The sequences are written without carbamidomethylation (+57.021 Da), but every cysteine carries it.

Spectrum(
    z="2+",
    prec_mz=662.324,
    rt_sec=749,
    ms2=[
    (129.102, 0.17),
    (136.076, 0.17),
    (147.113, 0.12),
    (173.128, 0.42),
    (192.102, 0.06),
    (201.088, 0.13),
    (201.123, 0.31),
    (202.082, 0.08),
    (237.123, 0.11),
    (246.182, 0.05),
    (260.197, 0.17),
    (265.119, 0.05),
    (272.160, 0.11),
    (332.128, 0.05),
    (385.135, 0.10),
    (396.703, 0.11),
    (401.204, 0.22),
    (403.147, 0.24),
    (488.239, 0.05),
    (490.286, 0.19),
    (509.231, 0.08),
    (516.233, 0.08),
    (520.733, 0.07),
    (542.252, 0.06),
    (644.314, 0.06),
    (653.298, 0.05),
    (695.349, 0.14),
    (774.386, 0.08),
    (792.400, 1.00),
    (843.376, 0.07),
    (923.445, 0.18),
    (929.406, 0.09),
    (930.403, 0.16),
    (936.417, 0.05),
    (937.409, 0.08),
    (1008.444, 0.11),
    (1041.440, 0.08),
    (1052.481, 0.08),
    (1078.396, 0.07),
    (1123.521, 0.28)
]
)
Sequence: TVAEMPPAQDHK
Reliability: 99%
Runners-up: none in contention
Bond coverage: 6 of 11; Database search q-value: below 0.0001; Protein match: Trifunctional purine biosynthetic protein adenosine-3 (Gart, Q64737); Species: Mus musculus; Precursor neutral mass: 1322.633 Da
Peak identities: 129.102: y1-H2O, 147.113: y1, 173.128: a2, 201.088: internal AE, 201.123: b2, 272.160: b3, 332.128: internal AEM, 396.703: y7++, 401.204: b4, 695.349: y6, 774.386: y7-H2O, 792.400: y7, 923.445: y8, 1052.481: y9, 1123.521: y10

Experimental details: Sample species: Mus musculus. The study asks how loss of TNFα in muscle affects myoblast differentiation and which proteins in the TNFα pathway change. Primary myoblasts from floxed control and TNFα conditional knockout mice were differentiated for 2 days, and their nuclear and cytoplasmic proteins were profiled separately. Conditions of this sample: material: primary myoblasts; genotype: floxed control (Tnf flox); time: 2 days differentiation; extract: cytoplasmic protein fraction. Protease used: trypsin. Mass spectrometer Orbitrap Exploris 480, fragmentation HCD.